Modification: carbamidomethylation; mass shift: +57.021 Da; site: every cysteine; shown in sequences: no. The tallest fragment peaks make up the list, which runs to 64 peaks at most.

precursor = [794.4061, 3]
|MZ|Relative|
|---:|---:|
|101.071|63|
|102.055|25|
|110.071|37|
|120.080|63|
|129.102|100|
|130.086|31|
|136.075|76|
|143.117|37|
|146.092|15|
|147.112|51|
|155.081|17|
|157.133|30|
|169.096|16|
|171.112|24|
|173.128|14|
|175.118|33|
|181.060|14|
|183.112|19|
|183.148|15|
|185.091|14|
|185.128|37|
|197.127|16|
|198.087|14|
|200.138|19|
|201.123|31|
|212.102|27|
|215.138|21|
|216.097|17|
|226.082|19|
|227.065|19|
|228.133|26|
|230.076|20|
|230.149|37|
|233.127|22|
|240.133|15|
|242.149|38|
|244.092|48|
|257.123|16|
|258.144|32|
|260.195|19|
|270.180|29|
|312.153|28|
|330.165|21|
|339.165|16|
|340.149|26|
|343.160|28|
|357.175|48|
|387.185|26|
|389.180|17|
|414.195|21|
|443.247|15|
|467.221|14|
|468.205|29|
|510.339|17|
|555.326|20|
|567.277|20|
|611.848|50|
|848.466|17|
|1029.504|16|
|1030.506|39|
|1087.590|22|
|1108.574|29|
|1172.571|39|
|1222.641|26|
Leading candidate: QDLQVVAINDLGDSAM[Oxidation]NAHLLK (confidence 90%)
Modified residues: oxidation on M16
Elemental formula: C101H169N29O35S
Calculated monoisotopic mass: 2380.2057 Da
Mass error: -3.9 ppm
Bonds covered: 6 of 21
Residues the ladder does not order: Q1-D2, Q4-L11, G12-A18, H19-L20
Annotation:
101.071 a1
110.071 immonium H
129.102 y1-H2O
130.086 y1-NH3
147.112 y1
216.097 a2
226.082 b2-H2O
227.065 b2-NH3
244.092 b2
260.195 y2
270.180 VVA internal
339.165 b3-H2O
340.149 b3-NH3
343.160 IND internal
357.175 b3
414.195 AIND internal
467.221 b4-H2O
468.205 b4-NH3
510.339 y4
567.277 b5-NH3
1108.574 y11-CH4SO
1172.571 y11

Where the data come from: The peptides come from proteins digested with trypsin. Measured on Q Exactive HF (HCD).